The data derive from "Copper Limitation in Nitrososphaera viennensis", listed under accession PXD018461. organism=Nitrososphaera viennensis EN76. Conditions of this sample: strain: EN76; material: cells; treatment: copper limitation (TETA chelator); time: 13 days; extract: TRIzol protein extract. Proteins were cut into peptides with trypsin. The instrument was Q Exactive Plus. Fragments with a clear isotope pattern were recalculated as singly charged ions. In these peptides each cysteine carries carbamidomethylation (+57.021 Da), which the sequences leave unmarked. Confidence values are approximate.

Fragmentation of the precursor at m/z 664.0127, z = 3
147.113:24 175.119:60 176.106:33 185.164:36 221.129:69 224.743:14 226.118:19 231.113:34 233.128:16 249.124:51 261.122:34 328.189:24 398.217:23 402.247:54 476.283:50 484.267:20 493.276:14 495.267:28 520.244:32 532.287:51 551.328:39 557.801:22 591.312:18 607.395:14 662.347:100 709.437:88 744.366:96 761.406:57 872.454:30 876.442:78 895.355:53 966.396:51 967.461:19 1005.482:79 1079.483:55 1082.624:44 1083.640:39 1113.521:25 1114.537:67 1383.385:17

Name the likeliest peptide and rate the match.
VRFEPDKLEDVADSITR, probability 99%

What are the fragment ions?
175.119 y1; 476.283 y4; 484.267 b8-H2O++; 493.276 b8++; 532.287 b4; 557.801 b9++; 591.312 y5; 662.347 y6; 744.366 b6; 761.406 y7; 872.454 b7; 876.442 y8; 1005.482 y9